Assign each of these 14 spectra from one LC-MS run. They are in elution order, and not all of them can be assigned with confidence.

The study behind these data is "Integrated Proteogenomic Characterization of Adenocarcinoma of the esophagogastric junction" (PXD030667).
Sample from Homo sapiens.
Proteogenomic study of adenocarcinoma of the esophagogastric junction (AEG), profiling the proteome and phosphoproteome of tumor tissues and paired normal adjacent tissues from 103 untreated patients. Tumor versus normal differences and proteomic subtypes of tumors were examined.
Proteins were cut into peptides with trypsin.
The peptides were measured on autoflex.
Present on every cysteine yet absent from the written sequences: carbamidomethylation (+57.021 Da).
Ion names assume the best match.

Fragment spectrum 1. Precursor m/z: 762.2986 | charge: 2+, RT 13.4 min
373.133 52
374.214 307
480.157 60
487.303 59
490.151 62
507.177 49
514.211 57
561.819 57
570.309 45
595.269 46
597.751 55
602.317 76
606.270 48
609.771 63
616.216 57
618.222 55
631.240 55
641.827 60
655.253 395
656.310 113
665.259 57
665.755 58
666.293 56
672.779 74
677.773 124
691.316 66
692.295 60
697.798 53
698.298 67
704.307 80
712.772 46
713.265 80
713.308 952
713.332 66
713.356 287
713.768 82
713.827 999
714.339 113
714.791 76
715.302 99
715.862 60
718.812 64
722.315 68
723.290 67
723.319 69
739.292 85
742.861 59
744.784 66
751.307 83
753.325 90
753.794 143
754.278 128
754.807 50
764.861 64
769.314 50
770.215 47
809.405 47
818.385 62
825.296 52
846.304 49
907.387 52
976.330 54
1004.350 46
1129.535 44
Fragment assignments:
y3: 374.214
y4: 487.303
y5: 602.317
y6: 769.314
y10++: 655.253
y11++: 712.772
b4: 490.151
b5: 618.222
y6-H2O: 751.307
y10-H3PO4++: 606.270
parent-H3PO4++: 713.308
parent-NH3++: 753.794
Best hit: VDCDQHS(ph)DIAQR - 99%
Mods: phosphorylation on S7
Theoretical neutral mass: 1522.5872 Da
Explained intensity: 33%
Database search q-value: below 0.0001
Protein's organism: Homo sapiens

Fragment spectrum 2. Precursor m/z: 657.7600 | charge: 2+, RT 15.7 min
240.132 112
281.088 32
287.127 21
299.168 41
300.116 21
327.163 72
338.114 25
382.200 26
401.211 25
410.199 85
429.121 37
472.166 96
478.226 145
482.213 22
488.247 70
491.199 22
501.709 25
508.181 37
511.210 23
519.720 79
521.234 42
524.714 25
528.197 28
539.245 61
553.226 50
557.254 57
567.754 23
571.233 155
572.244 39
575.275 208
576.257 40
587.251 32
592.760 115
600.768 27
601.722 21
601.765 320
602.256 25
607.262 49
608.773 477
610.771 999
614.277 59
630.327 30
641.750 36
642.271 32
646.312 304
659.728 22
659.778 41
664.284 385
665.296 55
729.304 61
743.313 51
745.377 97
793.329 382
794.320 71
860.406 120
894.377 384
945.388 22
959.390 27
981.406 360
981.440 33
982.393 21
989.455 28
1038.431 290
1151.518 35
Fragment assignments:
y3: 401.211
y4: 488.247
y5: 575.275
y6: 646.312
y7: 745.377
y8: 860.406
y9: 989.455
y5-H2O: 557.254
b5-H3PO4: 472.166
b6-H3PO4: 571.233
b7-H3PO4: 642.271
b8-H3PO4: 729.304
parent-H3PO4++: 608.773
Best hit: AS(ph)SEDVASSPER - 55% or ASS(ph)EDVASSPER - 40%
These differ only in where the modification sits.
Protein's organism: Homo sapiens

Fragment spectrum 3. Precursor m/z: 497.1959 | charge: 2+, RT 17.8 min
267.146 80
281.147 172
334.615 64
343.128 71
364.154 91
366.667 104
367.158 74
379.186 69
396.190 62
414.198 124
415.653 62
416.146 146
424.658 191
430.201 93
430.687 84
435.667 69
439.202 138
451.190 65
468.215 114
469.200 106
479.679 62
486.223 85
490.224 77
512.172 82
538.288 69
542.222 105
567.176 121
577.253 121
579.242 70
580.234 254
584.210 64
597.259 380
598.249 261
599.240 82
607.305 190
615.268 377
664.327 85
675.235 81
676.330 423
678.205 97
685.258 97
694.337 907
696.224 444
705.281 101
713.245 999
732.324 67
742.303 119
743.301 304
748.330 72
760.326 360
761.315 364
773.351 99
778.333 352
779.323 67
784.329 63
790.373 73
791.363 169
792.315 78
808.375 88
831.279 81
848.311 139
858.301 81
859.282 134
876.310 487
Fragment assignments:
y2: 281.147
y4: 538.288
y5: 705.281
y6: 792.315
b5: 584.210
b6: 713.245
b7: 876.310
y5-H3PO4: 607.305
y6-H3PO4: 694.337
y7-H3PO4: 808.375
b5-H3PO4: 486.223
b5-NH3: 567.176
b6-H3PO4: 615.268
b6-NH3: 696.224
b7-H3PO4: 778.333
b7-H2O: 858.301
b7-NH3: 859.282
a7: 848.311
SS(ph)KE internal: 512.172
Best hit: SNSS(ph)KEYV - 90% or SNS(ph)SKEYV - 5%
These differ only in where the modification sits.
Mods: phosphorylation on S4
Theoretical neutral mass: 992.3852 Da
Explained intensity: 46%
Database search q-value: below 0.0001
Protein's organism: Homo sapiens

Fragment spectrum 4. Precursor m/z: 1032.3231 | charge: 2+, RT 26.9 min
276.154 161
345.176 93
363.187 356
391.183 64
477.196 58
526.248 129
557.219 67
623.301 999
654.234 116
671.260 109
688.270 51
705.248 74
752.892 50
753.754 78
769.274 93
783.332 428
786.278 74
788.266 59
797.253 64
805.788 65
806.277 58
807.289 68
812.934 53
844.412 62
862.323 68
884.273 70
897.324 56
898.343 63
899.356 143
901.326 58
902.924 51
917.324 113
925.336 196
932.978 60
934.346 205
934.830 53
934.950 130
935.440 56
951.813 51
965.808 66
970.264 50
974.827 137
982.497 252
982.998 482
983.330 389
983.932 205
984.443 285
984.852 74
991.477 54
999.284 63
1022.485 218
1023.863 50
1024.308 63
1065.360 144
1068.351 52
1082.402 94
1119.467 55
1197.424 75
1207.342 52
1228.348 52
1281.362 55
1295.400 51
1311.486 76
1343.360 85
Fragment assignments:
y2: 276.154
y3: 363.187
y4: 526.248
y5: 623.301
y6: 783.332
y8: 1065.360
y10: 1295.400
b8: 884.273
b9: 999.284
y3-H2O: 345.176
y9-H3PO4: 1082.402
y10-H3PO4: 1197.424
y11-H3PO4: 1311.486
y13-H3PO4++: 797.253
b6-H3PO4: 557.219
b7-H3PO4: 671.260
b8-H3PO4: 786.278
b9-H3PO4: 901.326
b12-H3PO4: 1343.360
parent-H3PO4++: 983.330
PYSE internal: 477.196
Best hit: GSLDS(ph)DNDDS(ph)DCPYSEK - 90% or GS(ph)LDSDNDDS(ph)DCPYSEK - 10%
These differ only in where the modification sits.
Mods: phosphorylation on S5 and phosphorylation on S10
Theoretical neutral mass: 2062.6388 Da
Explained intensity: 46%
Protein's organism: Homo sapiens

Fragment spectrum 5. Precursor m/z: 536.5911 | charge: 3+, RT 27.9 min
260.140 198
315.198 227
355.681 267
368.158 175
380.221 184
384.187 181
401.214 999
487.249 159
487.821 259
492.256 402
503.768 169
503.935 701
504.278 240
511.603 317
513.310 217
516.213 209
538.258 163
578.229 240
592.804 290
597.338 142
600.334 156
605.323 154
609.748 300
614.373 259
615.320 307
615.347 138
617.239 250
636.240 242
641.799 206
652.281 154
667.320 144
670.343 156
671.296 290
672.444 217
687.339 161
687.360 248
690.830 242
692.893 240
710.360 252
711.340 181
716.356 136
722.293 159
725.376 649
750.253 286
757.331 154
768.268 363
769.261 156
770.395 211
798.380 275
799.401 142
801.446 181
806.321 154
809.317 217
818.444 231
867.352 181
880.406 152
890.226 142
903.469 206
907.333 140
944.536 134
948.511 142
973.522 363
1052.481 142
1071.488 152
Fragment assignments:
y3: 401.214
y6: 710.360
y6++: 355.681
y11++: 690.830
y3-NH3: 384.187
b5-H3PO4: 600.334
b6-H3PO4: 687.360
b7-H2O: 880.406
b9-H2O: 1052.481
parent-H3PO4+++: 503.935
Best hit: INRFS(ph)SITAHPER - 60% or INRFSS(ph)ITAHPER - 25%
These differ only in where the modification sits.
Protein's organism: Homo sapiens

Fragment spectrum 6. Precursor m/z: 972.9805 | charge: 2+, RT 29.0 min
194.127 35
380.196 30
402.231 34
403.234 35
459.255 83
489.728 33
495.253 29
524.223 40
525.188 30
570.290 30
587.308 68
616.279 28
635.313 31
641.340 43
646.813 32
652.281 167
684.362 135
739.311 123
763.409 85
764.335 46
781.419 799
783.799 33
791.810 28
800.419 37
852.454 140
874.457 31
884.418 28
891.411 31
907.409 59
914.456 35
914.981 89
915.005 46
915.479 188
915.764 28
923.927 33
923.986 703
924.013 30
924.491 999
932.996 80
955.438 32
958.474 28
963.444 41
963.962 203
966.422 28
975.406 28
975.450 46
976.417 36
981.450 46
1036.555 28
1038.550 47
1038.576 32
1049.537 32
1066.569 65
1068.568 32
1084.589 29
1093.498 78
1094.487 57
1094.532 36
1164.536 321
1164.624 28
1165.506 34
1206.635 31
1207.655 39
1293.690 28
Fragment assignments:
y4: 402.231
y5: 459.255
y6: 587.308
y7: 684.362
y8: 781.419
y9: 852.454
y11: 1038.550
y13: 1206.635
y14: 1293.690
b4: 524.223
b5: 652.281
b6: 739.311
b8: 907.409
b10: 1093.498
b11: 1164.536
y6-NH3: 570.290
y8-H2O: 763.409
b6-H3PO4: 641.340
b9-H2O: 976.417
b11-H3PO4: 1066.569
b17-H3PO4++: 800.419
b18-NH3++: 891.411
parent-H3PO4++: 923.986
parent-H2O++: 963.962
parent-H3PO4++ 13C: 924.491
Best hit: RS(ph)SLQSPASVAPPQGPGTK - 55% or RSS(ph)LQSPASVAPPQGPGTK - 40%
These differ only in where the modification sits.
Protein's organism: Homo sapiens

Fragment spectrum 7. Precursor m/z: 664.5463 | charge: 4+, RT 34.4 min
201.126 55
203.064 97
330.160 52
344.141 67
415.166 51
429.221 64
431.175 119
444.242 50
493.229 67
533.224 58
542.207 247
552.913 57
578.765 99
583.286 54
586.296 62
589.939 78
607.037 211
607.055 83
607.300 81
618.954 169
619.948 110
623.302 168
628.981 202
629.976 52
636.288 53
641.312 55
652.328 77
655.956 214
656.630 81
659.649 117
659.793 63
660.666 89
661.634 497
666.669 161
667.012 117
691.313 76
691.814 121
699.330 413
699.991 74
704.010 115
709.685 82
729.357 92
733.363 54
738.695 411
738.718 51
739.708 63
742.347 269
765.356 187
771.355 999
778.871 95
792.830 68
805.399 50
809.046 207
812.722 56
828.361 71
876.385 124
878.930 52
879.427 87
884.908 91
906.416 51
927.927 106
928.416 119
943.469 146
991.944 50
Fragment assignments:
y11++: 691.313
y15+++: 589.939
y16++: 927.927
y16+++: 618.954
y17++: 991.944
y17+++: 661.634
y18+++: 699.330
y19+++: 742.347
y20+++: 771.355
y20++++: 578.765
y21+++: 809.046
y21++++: 607.037
b3: 344.141
b4: 431.175
y14-H3PO4++: 778.871
y16-H3PO4++: 878.930
b5-H2O: 542.207
a2: 203.064
y11++ 13C: 691.814
y16-H3PO4++ 13C: 879.427
Best hit: DDISEIQSLASDHS(ph)GRSHDRPPR - 40% or DDISEIQSLASDHSGRS(ph)HDRPPR - 35% or DDISEIQSLAS(ph)DHSGRSHDRPPR - 15%
These differ only in where the modification sits.
Protein's organism: Homo sapiens

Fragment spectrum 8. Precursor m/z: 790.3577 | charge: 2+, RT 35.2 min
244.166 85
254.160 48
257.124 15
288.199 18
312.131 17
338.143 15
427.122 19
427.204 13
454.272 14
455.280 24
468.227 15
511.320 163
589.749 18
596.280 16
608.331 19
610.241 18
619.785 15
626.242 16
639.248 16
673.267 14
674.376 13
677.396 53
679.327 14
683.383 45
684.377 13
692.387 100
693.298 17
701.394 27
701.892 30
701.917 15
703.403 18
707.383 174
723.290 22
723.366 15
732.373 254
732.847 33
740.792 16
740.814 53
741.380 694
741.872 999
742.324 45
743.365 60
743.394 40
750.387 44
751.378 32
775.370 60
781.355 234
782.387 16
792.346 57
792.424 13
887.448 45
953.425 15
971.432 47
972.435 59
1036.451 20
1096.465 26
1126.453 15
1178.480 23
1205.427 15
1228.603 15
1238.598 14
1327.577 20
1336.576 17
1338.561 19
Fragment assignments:
y2: 244.166
y5: 511.320
y7: 775.370
y10: 1126.453
b2: 254.160
b4: 454.272
b12: 1336.576
y7-H3PO4: 677.396
y12-H3PO4: 1228.603
b7-H3PO4: 707.383
b9-H3PO4: 971.432
b12-H3PO4: 1238.598
parent-H3PO4++: 741.380
parent-H2O++: 781.355
Best hit: RPSLPSS(ph)PS(ph)PGLPK - 65% or RPSLPS(ph)SPS(ph)PGLPK - 25%
These differ only in where the modification sits.
Protein's organism: Homo sapiens

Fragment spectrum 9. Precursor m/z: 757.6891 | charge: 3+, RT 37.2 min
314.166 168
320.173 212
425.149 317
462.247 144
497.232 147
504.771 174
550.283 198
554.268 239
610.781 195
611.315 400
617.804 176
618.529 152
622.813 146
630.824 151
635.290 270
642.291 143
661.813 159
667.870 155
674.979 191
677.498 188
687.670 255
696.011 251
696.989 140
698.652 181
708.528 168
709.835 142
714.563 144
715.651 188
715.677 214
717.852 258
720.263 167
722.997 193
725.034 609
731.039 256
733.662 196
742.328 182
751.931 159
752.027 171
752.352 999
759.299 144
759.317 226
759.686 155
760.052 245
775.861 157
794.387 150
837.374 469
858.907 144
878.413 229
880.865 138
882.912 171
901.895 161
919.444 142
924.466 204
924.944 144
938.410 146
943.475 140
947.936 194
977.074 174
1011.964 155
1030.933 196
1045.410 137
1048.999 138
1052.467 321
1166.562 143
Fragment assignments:
y8: 837.374
y10: 1052.467
b3: 425.149
b5: 635.290
b7: 878.413
b12++: 717.852
b15++: 882.912
b9-H3PO4++: 504.771
b14-NH3++: 794.387
parent-H3PO4+++: 725.034
parent-NH3+++: 752.027
Best hit: S(ph)RTPLDKDLINTGICESSGK - 50% or SRT(ph)PLDKDLINTGICESSGK - 35%
These differ only in where the modification sits.
Protein's organism: Homo sapiens

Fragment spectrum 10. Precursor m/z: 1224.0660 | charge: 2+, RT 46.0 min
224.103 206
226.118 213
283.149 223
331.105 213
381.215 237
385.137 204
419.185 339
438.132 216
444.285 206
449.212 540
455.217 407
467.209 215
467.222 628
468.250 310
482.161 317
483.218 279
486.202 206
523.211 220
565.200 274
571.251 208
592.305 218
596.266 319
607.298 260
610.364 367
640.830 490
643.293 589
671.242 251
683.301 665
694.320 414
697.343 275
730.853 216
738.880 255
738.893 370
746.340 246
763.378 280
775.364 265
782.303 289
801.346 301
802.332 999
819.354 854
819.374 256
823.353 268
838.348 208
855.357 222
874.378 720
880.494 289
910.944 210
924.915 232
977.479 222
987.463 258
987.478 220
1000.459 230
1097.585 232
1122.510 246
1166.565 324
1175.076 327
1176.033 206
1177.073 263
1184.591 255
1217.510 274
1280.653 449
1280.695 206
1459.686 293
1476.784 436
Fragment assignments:
y4: 444.285
y8: 880.494
y11++: 592.305
y12: 1280.653
y12++: 640.830
y14: 1476.784
y14++: 738.893
b4: 482.161
b5-H2O: 565.200
parent-H3PO4++: 1175.076
Best hit: S(ph)VNTTECVPVPSSEHVAEIVGR - 85%
Mods: phosphorylation on S1
Theoretical neutral mass: 2446.1200 Da
Explained intensity: 17%
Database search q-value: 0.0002
Protein's organism: Homo sapiens

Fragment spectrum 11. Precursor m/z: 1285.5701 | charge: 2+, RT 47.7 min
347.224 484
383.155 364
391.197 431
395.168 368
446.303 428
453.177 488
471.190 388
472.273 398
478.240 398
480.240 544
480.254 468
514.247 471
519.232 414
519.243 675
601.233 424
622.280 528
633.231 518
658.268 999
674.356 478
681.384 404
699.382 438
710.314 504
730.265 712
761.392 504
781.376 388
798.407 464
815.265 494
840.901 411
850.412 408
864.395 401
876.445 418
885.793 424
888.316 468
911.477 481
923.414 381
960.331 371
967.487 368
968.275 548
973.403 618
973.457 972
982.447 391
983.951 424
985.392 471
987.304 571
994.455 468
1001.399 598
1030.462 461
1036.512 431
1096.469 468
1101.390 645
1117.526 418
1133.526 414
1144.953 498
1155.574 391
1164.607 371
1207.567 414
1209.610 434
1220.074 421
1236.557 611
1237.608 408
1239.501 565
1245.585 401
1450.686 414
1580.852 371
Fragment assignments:
y3: 391.197
y4: 478.240
y6: 674.356
y7: 761.392
y9: 973.457
y11: 1117.526
y12: 1245.585
b9-H3PO4: 888.316
b9-H2O: 968.275
b10-H3PO4: 1001.399
Best hit: DEVSDTDS(ph)GIILQSGPDSPVSPM(ox)K - 40% or DEVS(ph)DTDSGIILQSGPDSPVSPM(ox)K - 35% or DEVSDT(ph)DSGIILQSGPDSPVSPM(ox)K - 15%
These differ only in where the modification sits.
Protein's organism: Homo sapiens

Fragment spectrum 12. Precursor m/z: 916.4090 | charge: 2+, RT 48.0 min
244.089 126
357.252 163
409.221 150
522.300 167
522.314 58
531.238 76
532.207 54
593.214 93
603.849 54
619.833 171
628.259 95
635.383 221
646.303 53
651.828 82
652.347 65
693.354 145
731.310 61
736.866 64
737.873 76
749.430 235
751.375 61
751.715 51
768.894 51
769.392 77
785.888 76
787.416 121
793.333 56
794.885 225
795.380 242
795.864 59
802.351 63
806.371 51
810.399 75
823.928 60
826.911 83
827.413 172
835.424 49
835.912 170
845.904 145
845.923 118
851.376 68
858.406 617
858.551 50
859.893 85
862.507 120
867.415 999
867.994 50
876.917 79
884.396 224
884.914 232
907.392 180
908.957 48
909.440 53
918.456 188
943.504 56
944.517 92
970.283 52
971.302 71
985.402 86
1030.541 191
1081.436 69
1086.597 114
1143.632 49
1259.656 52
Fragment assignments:
y3: 409.221
y4: 522.300
y5: 635.383
y6: 749.430
y7: 862.507
y9: 1086.597
b2: 244.089
b8: 970.283
y11-H3PO4++: 651.828
b9-H3PO4: 985.402
parent-H3PO4++: 867.415
parent-CH4SO++: 884.396
parent-H2O++: 907.392
Best hit: DQSTS(ph)M(ox)SHINLLFSR - 80% or DQS(ph)TSM(ox)SHINLLFSR - 10% or DQSTSM(ox)S(ph)HINLLFSR - 5%
These differ only in where the modification sits.
Protein's organism: Homo sapiens

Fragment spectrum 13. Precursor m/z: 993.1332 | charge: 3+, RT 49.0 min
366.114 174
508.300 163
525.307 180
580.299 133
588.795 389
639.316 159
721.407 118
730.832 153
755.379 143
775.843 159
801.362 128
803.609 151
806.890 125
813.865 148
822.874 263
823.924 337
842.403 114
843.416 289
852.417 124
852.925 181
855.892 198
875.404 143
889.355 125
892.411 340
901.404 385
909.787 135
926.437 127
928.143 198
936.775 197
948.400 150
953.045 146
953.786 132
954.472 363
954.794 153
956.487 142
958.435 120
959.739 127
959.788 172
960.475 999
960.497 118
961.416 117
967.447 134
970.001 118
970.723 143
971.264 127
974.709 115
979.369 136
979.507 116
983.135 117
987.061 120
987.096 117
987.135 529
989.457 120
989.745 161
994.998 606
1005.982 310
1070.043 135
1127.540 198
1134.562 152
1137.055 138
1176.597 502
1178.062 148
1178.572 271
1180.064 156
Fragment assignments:
y11: 1176.597
y11++: 588.795
y12++: 639.316
y19++: 1005.982
y21++: 1127.540
y22++: 1178.062
b9: 967.447
b17++: 901.404
b6-H3PO4: 525.307
b15-NH3++: 813.865
b17-H3PO4++: 852.417
b17-H2O++: 892.411
b23-H3PO4++: 1180.064
parent-H3PO4+++: 960.475
parent-H2O+++: 987.135
b17-H3PO4++ 13C: 852.925
y22++ 13C: 1178.572
Best hit: LSVGS(ph)VTSRPST(ph)PTLGTPTPQTMSVSTK - 10% or LS(ph)VGSVTSRPST(ph)PTLGTPTPQTMSVSTK - 10% or LSVGS(ph)VTSRPSTPT(ph)LGTPTPQTMSVSTK - 5% or LS(ph)VGSVTSRPSTPT(ph)LGTPTPQTMSVSTK - 5%
These differ only in where the modification sits.

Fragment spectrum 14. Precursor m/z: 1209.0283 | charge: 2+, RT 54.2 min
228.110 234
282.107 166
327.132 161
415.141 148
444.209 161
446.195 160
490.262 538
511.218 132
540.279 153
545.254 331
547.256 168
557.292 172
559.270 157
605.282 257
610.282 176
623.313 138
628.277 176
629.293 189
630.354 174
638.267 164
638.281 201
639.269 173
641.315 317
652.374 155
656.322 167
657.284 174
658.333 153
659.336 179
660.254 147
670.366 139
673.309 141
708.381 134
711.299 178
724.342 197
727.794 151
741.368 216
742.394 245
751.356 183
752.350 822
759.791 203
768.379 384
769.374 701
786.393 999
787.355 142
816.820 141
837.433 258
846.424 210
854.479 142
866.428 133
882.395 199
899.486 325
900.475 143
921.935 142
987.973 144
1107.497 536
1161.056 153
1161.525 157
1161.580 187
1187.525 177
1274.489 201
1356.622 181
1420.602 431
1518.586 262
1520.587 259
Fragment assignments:
y4: 490.262
y5: 605.282
y6: 752.350
y9: 1107.497
y10: 1274.489
y12: 1518.586
y12++: 759.791
b5: 559.270
b6: 673.309
b7: 786.393
b8: 899.486
y12-H3PO4: 1420.602
y12-CH4SO++: 727.794
b7-H2O: 768.379
b7-NH3: 769.374
TDNL internal: 444.209
Best hit: LQTTDNLLPM(ox)S(ph)PEEFDEVSR - 90%
Mods: oxidation on M10 and phosphorylation on S11
Theoretical neutral mass: 2416.0505 Da
Explained intensity: 42%
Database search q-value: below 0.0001
Protein's organism: Homo sapiens